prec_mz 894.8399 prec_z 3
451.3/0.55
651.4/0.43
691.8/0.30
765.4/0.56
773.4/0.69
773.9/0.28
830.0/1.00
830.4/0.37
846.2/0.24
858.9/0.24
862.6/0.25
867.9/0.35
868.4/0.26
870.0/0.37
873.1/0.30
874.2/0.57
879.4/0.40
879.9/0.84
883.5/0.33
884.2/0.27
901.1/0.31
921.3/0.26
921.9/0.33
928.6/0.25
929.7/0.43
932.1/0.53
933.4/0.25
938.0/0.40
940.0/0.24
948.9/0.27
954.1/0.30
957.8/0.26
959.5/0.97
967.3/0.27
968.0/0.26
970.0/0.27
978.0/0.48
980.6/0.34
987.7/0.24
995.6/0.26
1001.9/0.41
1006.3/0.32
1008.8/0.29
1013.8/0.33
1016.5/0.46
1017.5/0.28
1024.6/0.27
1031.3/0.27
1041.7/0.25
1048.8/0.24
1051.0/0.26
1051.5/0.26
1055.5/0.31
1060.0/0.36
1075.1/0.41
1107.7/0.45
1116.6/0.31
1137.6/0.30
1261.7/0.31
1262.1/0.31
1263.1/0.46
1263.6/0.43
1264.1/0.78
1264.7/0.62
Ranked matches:
1) [+304.2071]-DDSK[+304.2071]NTLYLQMNSLK[+304.2071], probability 0.99
PTMs: a TMTpro tag on the N-terminus, a TMTpro tag on K4 and a TMTpro tag on K15; Chemical formula: C99[13C]21H199N23[15N]6O36S; Explained intensity: 28%; Bond coverage: 8 of 14; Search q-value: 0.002; Observed mass: 2681.498 Da
Assignments: y1+ at 451.3, y3+ at 651.4, b7++ at 691.8, y4+ at 765.4, b8++ at 773.4, b9++ at 830.0, b11++ at 959.5, b12++ at 1016.5, y6+ at 1024.6, y12++ at 1031.3, b13-H2O++ at 1051.0, b13++ at 1060.0, b14++ at 1116.6, y7+ at 1137.6

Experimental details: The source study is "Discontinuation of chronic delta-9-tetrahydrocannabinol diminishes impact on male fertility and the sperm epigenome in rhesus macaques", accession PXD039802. The specimen is from Macaca mulatta. Sample conditions: run type: fraction series; material: seminal fluid; mixed conditions: pre-THC, moderate THC, heavy THC and post-discontinuation samples plus pooled reference. The protein sample was treated with trypsin for digestion. Source instrument: Orbitrap Fusion. Fragment tolerance: 0.5 m/z.